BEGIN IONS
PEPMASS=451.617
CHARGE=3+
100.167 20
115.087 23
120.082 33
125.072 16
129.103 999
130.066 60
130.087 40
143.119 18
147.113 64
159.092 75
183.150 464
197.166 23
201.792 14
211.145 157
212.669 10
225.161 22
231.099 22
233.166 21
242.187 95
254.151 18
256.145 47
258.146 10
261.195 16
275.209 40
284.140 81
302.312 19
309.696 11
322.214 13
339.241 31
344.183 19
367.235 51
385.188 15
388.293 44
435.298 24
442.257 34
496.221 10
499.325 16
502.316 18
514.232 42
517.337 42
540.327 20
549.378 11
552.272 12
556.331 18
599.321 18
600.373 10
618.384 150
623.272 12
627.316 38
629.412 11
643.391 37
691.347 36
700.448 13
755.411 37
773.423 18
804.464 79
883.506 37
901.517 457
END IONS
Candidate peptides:
#1 LKPIPWTELKK 99%
Share of listed intensity explained: 65%
Backbone bonds with an ion: 9 of 10
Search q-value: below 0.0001
Peak identities: y1-H2O at 129.103, y1-NH3 at 130.087, y1 at 147.113, immonium W at 159.092, b2-NH3 at 225.161, b2 at 242.187, y2 at 275.209, y5^2+ at 309.696, b3-NH3 at 322.214, b3 at 339.241, int(TEL) at 344.183, int(PWT) at 385.188, y3 at 388.293, b4-NH3 at 435.298, y7-H2O^2+ at 442.257, y4-H2O at 499.325, int(PWTE) at 514.232, y4 at 517.337, b5 at 549.378, y9^2+ at 556.331, y5-H2O at 600.373, y5 at 618.384, int(PWTEL) at 627.316, int(PWTELK) at 755.411, y6 at 804.464, y7-H2O at 883.506, y7 at 901.517

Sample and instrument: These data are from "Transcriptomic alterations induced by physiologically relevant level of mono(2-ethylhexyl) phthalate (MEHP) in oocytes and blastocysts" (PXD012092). Species: Bos taurus. The sample: material: in vitro matured oocytes (pool of 200). Proteins were digested with trypsin. Instrument for these spectra: Q Exactive.